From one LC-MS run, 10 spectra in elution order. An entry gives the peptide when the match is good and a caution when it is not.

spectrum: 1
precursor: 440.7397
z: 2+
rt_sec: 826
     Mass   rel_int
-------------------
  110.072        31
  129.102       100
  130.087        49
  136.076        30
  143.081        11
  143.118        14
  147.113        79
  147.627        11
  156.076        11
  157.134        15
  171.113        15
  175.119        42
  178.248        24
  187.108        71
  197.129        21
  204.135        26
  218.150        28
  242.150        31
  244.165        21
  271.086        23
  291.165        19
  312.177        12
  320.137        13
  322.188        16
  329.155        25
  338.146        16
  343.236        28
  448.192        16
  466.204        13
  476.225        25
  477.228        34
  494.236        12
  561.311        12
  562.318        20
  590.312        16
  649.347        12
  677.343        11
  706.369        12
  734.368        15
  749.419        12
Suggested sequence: RGDFISGK with an M+1 precursor
Conf.: 99%
Lower-ranked matches: nothing close
Protein match: RNA binding S1 (Moth_0352, Q2RLK3) | Location: 195-202
Ion assignments: 147.113 is y1; 204.135 is y2; 291.165 is y3; 329.155 is b3; 476.225 is b4; 129.102 is y1-H2O; 130.087 is y1-NH3; 187.108 is y2-NH3

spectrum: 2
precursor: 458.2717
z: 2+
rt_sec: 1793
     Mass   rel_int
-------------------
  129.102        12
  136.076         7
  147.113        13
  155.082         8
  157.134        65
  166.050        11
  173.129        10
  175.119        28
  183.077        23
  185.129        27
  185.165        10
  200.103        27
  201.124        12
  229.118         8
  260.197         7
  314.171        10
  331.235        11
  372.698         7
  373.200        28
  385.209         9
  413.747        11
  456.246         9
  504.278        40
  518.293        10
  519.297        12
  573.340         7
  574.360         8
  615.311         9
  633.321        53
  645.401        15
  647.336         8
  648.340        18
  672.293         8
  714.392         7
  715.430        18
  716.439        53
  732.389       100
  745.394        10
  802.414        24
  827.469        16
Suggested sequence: AQAALEALK with an M+1 precursor
Conf.: 65%
Lower-ranked matches: nothing close
Ion assignments: 147.113 is y1; 260.197 is y2; 331.235 is y3; 715.430 is y7; 200.103 is b2; 129.102 is y1-H2O; 183.077 is b2-NH3; 716.439 is y7 M+1

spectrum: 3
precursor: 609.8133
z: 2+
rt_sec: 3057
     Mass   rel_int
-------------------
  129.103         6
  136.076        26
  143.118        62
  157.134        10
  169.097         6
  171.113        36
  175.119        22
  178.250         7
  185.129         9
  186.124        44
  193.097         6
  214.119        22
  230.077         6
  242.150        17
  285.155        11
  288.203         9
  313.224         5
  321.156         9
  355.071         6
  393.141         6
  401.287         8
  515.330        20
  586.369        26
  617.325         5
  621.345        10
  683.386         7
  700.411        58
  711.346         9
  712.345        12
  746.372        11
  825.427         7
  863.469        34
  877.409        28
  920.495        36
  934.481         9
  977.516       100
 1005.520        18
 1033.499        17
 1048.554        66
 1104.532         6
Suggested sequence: LAGVMEEEALR with an M+1 precursor
Conf.: 99%
Lower-ranked matches: nothing close
Protein match: Type II secretion system protein GspF domain-containing protein (Moth_0337, Q2RLL8) | Location: 195-205
Ion assignments: 175.119 is y1; 288.203 is y2; 617.325 is y5; 746.372 is y6; 877.409 is y7; 1033.499 is y9; 1104.532 is y10; 185.129 is b2; 242.150 is b3; 157.134 is a2

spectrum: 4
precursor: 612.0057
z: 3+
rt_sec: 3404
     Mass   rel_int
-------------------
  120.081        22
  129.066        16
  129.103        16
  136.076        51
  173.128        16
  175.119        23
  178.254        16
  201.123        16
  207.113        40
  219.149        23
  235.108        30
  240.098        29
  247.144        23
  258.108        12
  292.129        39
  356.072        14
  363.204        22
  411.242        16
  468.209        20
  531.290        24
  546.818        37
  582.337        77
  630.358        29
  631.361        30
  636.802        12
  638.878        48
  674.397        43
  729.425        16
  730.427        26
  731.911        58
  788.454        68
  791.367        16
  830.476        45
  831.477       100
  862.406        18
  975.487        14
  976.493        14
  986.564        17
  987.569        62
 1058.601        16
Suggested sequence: EQLDALAAVTPPRPAAGR with an M+1 precursor
Conf.: 90%
Lower-ranked matches: nothing close
Protein match: Selenocysteine-specific elongation factor (selB, Q46455) | Location: 162-179
Ion assignments: 175.119 is y1; 411.242 is y8 2+; 546.818 is y11 2+; 582.337 is y12 2+; 638.878 is y13 2+; 674.397 is y14 2+; 731.911 is y15 2+; 788.454 is y16 2+; 258.108 is b2; 240.098 is b2-H2O; 468.209 is b4-H2O

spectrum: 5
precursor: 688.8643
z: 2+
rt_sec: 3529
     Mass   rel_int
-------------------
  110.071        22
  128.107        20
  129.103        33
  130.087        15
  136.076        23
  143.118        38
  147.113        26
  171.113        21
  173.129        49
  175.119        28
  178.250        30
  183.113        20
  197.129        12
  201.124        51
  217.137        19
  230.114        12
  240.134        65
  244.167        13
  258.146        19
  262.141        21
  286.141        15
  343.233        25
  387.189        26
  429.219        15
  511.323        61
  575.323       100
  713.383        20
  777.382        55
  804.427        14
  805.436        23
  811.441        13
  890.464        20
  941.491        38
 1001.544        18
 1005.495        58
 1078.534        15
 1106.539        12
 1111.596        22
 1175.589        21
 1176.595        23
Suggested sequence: VTGIDISDPM[Oxidation]LAK with an M+1 precursor
Conf.: 99%
Lower-ranked matches: nothing close
Protein match: UbiE/COQ5 methyltransferase (Moth_1176, Q2RJ99) | Location: 65-77
Ion assignments: 147.113 is y1; 575.323 is y5; 777.382 is y7; 890.464 is y8; 1005.495 is y9; 1175.589 is y11; 201.124 is b2; 258.146 is b3; 129.103 is y1-H2O; 130.087 is y1-NH3; 511.323 is y5-CH4SO; 713.383 is y7-CH4SO; 941.491 is y9-CH4SO; 1111.596 is y11-CH4SO; 183.113 is b2-H2O; 240.134 is b3-H2O; 173.129 is a2; 143.118 is internal GI-CO; 171.113 is internal GI; 286.141 is internal GID; 387.189 is internal TGID; 429.219 is internal PM[Oxidation]LA; 1176.595 is y11 M+1

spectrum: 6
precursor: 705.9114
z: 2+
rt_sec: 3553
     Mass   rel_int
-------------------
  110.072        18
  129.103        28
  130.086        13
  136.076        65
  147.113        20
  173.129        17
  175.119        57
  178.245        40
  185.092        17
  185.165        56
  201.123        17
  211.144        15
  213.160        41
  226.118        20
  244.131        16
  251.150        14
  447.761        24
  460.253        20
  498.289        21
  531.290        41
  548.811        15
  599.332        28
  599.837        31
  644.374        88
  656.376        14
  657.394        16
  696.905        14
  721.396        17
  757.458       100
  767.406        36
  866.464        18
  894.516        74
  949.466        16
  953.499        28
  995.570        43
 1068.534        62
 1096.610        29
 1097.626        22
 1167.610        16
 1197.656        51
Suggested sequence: VLTTTHLLAGLDR with an M+1 precursor
Conf.: 99%
Lower-ranked matches: nothing close
Protein match: Pyruvate kinase C-terminal domain-containing protein (Moth_2514, Q2RFJ3) | Location: 85-97
Ion assignments: 175.119 is y1; 460.253 is y4; 531.290 is y5; 644.374 is y6; 757.458 is y7; 894.516 is y8; 447.761 is y8 2+; 995.570 is y9; 498.289 is y9 2+; 1096.610 is y10; 548.811 is y10 2+; 1197.656 is y11; 599.332 is y11 2+; 213.160 is b2; 185.165 is a2; 696.905 is parent-NH3 2+; 251.150 is internal HL; 110.072 is immonium H; 599.837 is y11 2+ M+1

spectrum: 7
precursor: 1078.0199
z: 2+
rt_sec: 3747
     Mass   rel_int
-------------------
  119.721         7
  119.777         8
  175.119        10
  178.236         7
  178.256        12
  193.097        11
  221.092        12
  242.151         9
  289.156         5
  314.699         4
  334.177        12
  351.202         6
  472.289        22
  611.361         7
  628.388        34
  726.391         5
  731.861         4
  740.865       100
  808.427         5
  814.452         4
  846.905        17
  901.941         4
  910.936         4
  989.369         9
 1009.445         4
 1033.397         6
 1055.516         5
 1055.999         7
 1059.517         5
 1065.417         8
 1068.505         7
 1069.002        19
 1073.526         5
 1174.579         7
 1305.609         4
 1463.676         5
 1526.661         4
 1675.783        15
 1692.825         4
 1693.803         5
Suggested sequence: GYLQPDGTMTFEADRPVTR with an M+1 precursor
Conf.: 90%
Lower-ranked matches: nothing close
Protein match: SLH domain-containing protein (Moth_2145, Q2RGK4) | Location: 530-548
Ion assignments: 175.119 is y1; 472.289 is y4; 628.388 is y5; 814.452 is y7; 740.865 is y13 2+; 846.905 is y15 2+; 910.936 is y16 2+; 221.092 is b2; 334.177 is b3; 1526.661 is b14; 611.361 is y5-NH3; 726.391 is y6-NH3; 1174.579 is y10-NH3; 731.861 is y13-H2O 2+; 1675.783 is y15-NH3; 193.097 is a2; 1068.505 is parent-H2O 2+; 1069.002 is parent-NH3 2+; 242.151 is internal LQ

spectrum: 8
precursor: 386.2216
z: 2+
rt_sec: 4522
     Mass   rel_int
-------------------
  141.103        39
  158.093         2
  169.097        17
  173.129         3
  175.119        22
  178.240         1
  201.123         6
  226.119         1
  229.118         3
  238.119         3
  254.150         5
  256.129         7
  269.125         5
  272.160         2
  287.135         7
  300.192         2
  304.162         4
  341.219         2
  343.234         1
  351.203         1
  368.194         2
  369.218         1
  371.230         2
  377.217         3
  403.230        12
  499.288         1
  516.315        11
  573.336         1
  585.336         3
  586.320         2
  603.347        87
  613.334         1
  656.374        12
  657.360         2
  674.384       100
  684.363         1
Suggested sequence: PASLVER
Conf.: 99%
Lower-ranked matches: nothing close
Ion assignments: 175.119 is y1; 304.162 is y2; 403.230 is y3; 516.315 is y4; 603.347 is y5; 674.384 is y6; 169.097 is b2; 256.129 is b3; 158.093 is y1-NH3; 287.135 is y2-NH3; 499.288 is y4-NH3; 585.336 is y5-H2O; 586.320 is y5-NH3; 656.374 is y6-H2O; 657.360 is y6-NH3; 238.119 is b3-H2O; 351.203 is b4-H2O; 141.103 is a2; 377.217 is parent-H2O 2+; 173.129 is internal SL-CO; 201.123 is internal SL; 229.118 is internal VE; 254.150 is internal ASL-H2O; 272.160 is internal ASL; 300.192 is internal SLV; 371.230 is internal ASLV

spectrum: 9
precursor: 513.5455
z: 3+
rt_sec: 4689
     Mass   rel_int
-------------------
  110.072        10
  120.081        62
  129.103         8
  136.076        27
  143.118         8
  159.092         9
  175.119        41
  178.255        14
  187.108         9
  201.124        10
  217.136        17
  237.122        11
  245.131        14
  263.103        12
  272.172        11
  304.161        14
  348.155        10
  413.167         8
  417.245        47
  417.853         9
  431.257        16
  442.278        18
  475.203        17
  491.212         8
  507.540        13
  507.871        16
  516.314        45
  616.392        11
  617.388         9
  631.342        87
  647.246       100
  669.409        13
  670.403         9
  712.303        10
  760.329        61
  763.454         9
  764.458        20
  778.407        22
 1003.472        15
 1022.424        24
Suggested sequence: DGDDDQWPAVINR plus a calcium ion in place of two protons (+37.947 Da), site not determined
Conf.: 35%
Lower-ranked matches: nothing close
Ion assignments: 175.119 is y1; 669.409 is y6; 417.853 is y10 3+; 712.303 is y12 2+; 475.203 is y12 3+; 507.540 is parent-H2O 3+; 507.871 is parent-NH3 3+; 159.092 is immonium W

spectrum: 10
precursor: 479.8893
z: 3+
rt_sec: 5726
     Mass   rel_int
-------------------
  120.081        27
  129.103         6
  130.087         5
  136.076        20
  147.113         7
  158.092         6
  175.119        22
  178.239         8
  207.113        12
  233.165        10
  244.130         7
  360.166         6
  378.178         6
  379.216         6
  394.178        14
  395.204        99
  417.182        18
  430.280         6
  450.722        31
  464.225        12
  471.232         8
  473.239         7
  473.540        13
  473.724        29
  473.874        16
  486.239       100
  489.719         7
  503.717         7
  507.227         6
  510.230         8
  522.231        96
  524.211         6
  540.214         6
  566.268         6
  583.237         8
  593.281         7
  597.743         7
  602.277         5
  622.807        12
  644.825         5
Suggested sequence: SFIMGLGALDGYR + a calcium ion in place of two protons (+37.947 Da) (site open)
Conf.: 30%
Lower-ranked matches: nothing close
Ion assignments: 175.119 is y1; 395.204 is y3; 602.277 is y11 2+; 158.092 is y1-NH3; 378.178 is y3-NH3; 593.281 is y11-H2O 2+; 207.113 is a2; 120.081 is immonium F; 136.076 is immonium Y

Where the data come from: Species: Moorella thermoacetica ATCC 39073. Conditions of this sample: strain: ATCC 39073. Digestion enzyme: trypsin. Instrument = Orbitrap Fusion Lumos; fragmentation = HCD.